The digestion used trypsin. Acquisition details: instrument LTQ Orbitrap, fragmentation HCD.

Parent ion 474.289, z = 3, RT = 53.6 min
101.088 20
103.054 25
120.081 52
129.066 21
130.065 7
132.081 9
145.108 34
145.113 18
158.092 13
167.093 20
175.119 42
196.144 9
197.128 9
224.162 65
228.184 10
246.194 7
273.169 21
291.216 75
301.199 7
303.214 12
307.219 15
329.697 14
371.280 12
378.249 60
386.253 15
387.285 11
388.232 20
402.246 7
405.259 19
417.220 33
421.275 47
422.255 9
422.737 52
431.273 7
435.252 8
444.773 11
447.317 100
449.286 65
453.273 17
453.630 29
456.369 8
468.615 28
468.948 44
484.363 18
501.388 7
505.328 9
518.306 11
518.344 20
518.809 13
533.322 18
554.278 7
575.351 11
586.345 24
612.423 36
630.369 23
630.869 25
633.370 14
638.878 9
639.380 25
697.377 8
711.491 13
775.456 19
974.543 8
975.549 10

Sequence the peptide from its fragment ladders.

The precursor is at m/z 474.289, its charge is 3+, and its neutral mass is 1419.845 Da.

Stepping through the y ions from the C-terminus, beginning from water plus a proton (19.018):
y1 175.119: +156.101 = R
y2 447.317: +272.198 = K(+144.10)
y? 775.456: +328.139 = a gap, left open
Gap between the last y ion and the whole peptide (MH+): 645.40 = a gap, left open

In the b series, reading runs from the N-terminus and begins at a proton (1.007):
b1 273.169: +272.162 = Q with the terminal +144.10
b2 386.253: +113.084 = L/I
b3 533.322: +147.069 = F
b? 974.543: +441.221 = a gap, left open
Step from the last b ion to MH+ less water: 428.30 = a gap that may be K(+144.10) + R (this step gives no order)

Joining the ladders at b 533.322 and y 775.456: 113.08 = L/I

From these steps alone: [iTRAQ4plex]-QLFL{328.139}K[iTRAQ4plex]R. L is written for L/I.

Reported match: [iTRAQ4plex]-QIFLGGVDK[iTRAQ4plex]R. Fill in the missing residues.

328.139 = GGVD (calculated 328.138)
Total: 1419.844 Da calculated, 1419.845 Da from the precursor.

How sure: near certain
Interpreted peaks:
ion	m/z
imm(F)	120.081
tag ion	145.108
y1-NH3	158.092
y1	175.119
y2²⁺	224.162
b1	273.169
b2	386.253
y6²⁺	388.232
y7²⁺	444.773
y2	447.317
prec-NH3³⁺	468.615
prec-NH3³⁺ 13C	468.948
a3	505.328
y8²⁺	518.306
y8²⁺ 13C	518.809
b3	533.322
y6	775.456
b8	974.543